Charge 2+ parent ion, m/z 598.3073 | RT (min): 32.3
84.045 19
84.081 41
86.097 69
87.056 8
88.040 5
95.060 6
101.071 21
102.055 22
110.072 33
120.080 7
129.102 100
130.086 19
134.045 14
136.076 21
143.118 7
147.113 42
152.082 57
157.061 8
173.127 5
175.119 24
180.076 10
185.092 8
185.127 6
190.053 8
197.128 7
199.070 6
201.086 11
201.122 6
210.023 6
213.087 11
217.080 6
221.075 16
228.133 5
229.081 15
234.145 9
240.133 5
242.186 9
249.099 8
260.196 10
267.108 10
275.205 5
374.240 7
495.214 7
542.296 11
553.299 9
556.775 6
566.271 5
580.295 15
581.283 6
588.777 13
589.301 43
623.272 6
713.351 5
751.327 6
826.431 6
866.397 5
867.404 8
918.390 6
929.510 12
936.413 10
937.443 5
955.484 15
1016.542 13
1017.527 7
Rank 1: (+42.01)-HSEVQQANLK
ID confidence: high, 85%
Runners-up: n/a
Modifications: acetylation on the N-terminus | Molecular formula: C50H82N16O18 | Mass error: +0.6 ppm | Explained intensity: 62% | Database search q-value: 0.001 | Source protein: Coatomer subunit beta' (COPB2, P35606) | Neutral mass: 1194.600 Da
Fragment annotation: 84.05 -> immonium E-H2O; 84.08 -> immonium K-NH3; 86.10 -> immonium L/I; 87.06 -> immonium N; 101.07 -> immonium Q; 102.06 -> immonium E; 110.07 -> immonium H; 129.10 -> y1-H2O; 130.09 -> y1-NH3; 147.11 -> y1; 152.08 -> a1; 180.08 -> b1; 242.19 -> y2-H2O; 249.10 -> b2-H2O; 260.20 -> y2; 267.11 -> b2; 374.24 -> y3; 495.21 -> b4; 589.30 -> prec-H2O^2; 623.27 -> b5; 751.33 -> b6; 929.51 -> y8; 936.41 -> b8; 1016.54 -> y9

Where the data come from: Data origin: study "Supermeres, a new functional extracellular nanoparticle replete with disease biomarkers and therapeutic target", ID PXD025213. Sample from Homo sapiens. The proteins had been digested by trypsin. Spectra were recorded on Q Exactive Plus using HCD fragmentation.